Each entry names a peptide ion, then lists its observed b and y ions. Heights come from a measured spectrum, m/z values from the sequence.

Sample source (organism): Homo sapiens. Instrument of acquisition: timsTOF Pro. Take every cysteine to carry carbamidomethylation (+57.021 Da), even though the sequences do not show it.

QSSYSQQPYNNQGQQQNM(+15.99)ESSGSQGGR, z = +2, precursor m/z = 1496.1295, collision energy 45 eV
- 417.220; 0.18 y_4
- 553.225; 1.00 b_5
- 561.274; 0.78 y_6
- 735.338; 0.60 y_8
- 809.342; 0.71 b_7
- 864.381; 0.74 y_9
- 1125.459; 0.71 y_11

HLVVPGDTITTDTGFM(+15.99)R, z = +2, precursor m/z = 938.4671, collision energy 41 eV
- 251.150; 0.78 b_2
- 350.219; 0.41 b_3
- 449.287; 1.00 b_4
- 546.340; 0.22 b_5
- 627.292; 0.47 y_5
- 718.388; 0.25 b_7
- 742.319; 0.29 y_6
- 1625.784; 0.34 y_15

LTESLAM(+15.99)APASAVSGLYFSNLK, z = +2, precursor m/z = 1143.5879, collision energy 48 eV
- 215.139; 0.20 b_2
- 344.182; 0.64 b_3
- 374.240; 0.49 y_3
- 431.214; 0.33 b_4
- 461.272; 0.49 y_4
- 544.298; 0.36 b_5
- 608.340; 0.20 y_5
- 615.335; 0.44 b_6
- 762.370; 0.35 b_7
- 771.404; 0.34 y_6
- 833.407; 1.00 b_8
- 884.488; 0.39 y_7
- 941.509; 0.51 y_8
- 1001.497; 0.07 b_10
- 1028.541; 0.32 y_9
- 1088.529; 0.31 b_11
- 1127.609; 0.19 y_10
- 1198.647; 0.07 y_11
- 1258.635; 0.18 b_13
- 1285.679; 0.08 y_12
- 1453.769; 0.50 y_14
- 1515.772; 0.32 b_16
- 1524.806; 0.27 y_15
- 1671.841; 0.71 y_16

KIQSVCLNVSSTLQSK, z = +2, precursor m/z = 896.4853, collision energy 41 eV
- 234.145; 1.00 y_2
- 362.203; 0.42 y_3
- 370.245; 0.66 b_3
- 457.277; 0.27 b_4
- 475.287; 0.51 y_4
- 556.345; 0.18 b_5
- 576.335; 0.10 y_5
- 663.367; 0.18 y_6
- 716.376; 0.18 b_6
- 750.399; 0.46 y_7
- 829.460; 0.42 b_7
- 849.468; 0.25 y_8
- 943.503; 0.42 b_8
- 963.511; 0.16 y_9
- 1076.595; 0.07 y_10
- 1129.603; 0.28 b_10
- 1236.625; 0.47 y_11
- 1317.683; 0.07 b_12
- 1335.694; 0.34 y_12
- 1558.826; 0.20 b_14

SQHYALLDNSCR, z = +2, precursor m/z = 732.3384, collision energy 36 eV
- 335.150; 0.92 y_2
- 353.157; 0.81 b_3
- 422.182; 0.36 y_3
- 516.220; 0.67 b_4
- 536.225; 1.00 y_4
- 587.257; 0.60 b_5
- 651.252; 0.69 y_5
- 700.341; 0.94 b_6
- 764.336; 0.60 y_6
- 813.425; 0.26 b_7
- 877.420; 0.82 y_7
- 928.452; 0.27 b_8
- 948.457; 0.88 y_8
- 1111.520; 0.63 y_9
- 1248.579; 0.52 y_10

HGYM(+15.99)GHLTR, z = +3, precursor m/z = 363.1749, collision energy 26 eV
- 276.167; 0.10 y_2
- 292.169; 0.31 y_5++
- 358.151; 0.18 b_3
- 365.687; 0.17 y_6++
- 389.251; 1.00 y_3
- 526.310; 0.13 y_4
- 562.208; 0.19 b_5
- 583.331; 0.24 y_5
- 730.366; 0.25 y_6

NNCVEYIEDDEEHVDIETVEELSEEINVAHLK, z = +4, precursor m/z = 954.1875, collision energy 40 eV
- 389.124; 0.72 b_3
- 397.256; 0.99 y_3
- 462.269; 0.39 y_8++
- 468.293; 0.48 y_4
- 488.192; 0.24 b_4
- 526.790; 0.68 y_9++
- 567.361; 0.51 y_5
- 570.306; 1.00 y_10++
- 617.235; 0.32 b_5
- 626.848; 0.62 y_11++
- 681.404; 0.44 y_6
- 691.370; 0.42 y_12++
- 755.891; 0.77 y_13++
- 780.298; 0.32 b_6
- 794.488; 0.45 y_7
- 855.949; 0.43 y_15++
- 893.382; 0.34 b_7
- 923.531; 0.26 y_8
- 931.363; 0.42 b_15++
- 987.905; 0.74 b_16++
- 1052.573; 0.34 y_9
- 1102.950; 0.40 b_18++
- 1139.605; 0.58 y_10
- 1339.146; 0.10 y_23++
- 1510.775; 0.37 y_13

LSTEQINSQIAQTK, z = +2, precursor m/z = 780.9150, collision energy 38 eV
- 248.160; 0.99 y_2
- 376.219; 0.58 y_3
- 431.214; 0.44 b_4
- 447.256; 1.00 y_4
- 559.272; 0.51 b_5
- 560.340; 0.63 y_5
- 672.356; 0.39 b_6
- 688.399; 0.33 y_6
- 775.431; 0.11 y_7
- 786.399; 0.25 b_7
- 873.431; 0.73 b_8
- 889.474; 0.97 y_8
- 1001.490; 0.42 b_9
- 1002.558; 0.60 y_9
- 1114.574; 0.25 b_10
- 1130.616; 0.34 y_10
- 1259.659; 0.25 y_11
- 1313.670; 0.31 b_12
- 1360.707; 0.51 y_12

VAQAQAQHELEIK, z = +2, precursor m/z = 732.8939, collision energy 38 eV
- 260.197; 0.60 y_2
- 299.171; 1.00 b_3
- 502.324; 0.38 y_4
- 569.304; 0.90 b_6
- 834.422; 0.68 b_8
- 1166.616; 0.46 y_10
- 1205.591; 0.48 b_11

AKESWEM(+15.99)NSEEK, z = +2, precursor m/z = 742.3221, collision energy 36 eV
- 276.155; 0.82 y_2
- 329.182; 1.00 b_3
- 416.214; 0.72 b_4
- 492.230; 0.51 y_4
- 602.293; 0.46 b_5
- 606.273; 0.60 y_5
- 753.308; 0.57 y_6
- 882.351; 0.65 y_7
- 992.414; 0.34 b_8
- 1068.430; 0.48 y_8
- 1155.462; 0.48 y_9
- 1284.505; 0.60 y_10
- 1337.531; 0.33 b_11